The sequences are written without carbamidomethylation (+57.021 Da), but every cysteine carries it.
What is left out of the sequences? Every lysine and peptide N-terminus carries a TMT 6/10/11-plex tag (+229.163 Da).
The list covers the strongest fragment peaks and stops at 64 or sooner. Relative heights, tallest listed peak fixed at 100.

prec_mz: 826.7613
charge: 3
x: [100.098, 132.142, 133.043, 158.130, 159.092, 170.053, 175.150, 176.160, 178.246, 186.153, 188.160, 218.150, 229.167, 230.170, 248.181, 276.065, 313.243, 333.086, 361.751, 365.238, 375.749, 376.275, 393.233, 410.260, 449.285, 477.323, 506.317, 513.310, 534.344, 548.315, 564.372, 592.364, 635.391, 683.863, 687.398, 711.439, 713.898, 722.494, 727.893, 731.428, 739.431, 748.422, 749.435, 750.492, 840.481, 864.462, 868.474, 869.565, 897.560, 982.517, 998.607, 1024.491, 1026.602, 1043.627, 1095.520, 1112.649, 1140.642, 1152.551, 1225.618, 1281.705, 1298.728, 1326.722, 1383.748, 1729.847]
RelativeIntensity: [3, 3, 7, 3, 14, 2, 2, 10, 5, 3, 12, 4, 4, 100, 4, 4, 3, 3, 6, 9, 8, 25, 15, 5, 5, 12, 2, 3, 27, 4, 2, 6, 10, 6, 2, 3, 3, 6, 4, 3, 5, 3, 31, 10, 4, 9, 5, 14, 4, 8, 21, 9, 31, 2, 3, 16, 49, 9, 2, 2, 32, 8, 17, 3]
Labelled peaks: 230.17 whole tag | 1140.64 b5 | 1298.73 a6 | 749.44 y6 | 1026.60 b4 | 534.34 y3 | 376.28 y1 | 998.61 a4 | 1383.75 b7 | 1112.65 a5 | 393.23 b1 | 869.57 a3 | 159.09 immonium W | 477.32 y2 | 750.49 b2 | 635.39 y4 | 365.24 a1 | 1024.49 y8 | 864.46 y7 | 1152.55 y10 | 1326.72 b6 | 375.75 b2^2+ | 133.04 immonium C(cam) | 722.49 a2 | 683.86 b7-NH3^2+ | 449.29 b3^2+ | 897.56 b3 | 276.07 internal CD | 727.89 b8^2+ | 748.42 internal KFEN | 333.09 internal CDG | 1095.52 y9 | 731.43 y6-H2O | 1729.85 b10
Leading candidate: YKFENWGACDGGTGTK
Posterior probability: 0.99
Alternative assignments: nothing close
Formula: C102[13C]12H171N24[15N]3O32S
Calculated mass: 2477.2618 Da
Mass error: +0.1 ppm
Matched intensity: 81%
Cleavages seen: 14 of 15

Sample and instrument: The sample originates from Homo sapiens. Sample conditions: material: secretome (cell culture supernatant). Protein cleavage by trypsin. Recorded on Q Exactive.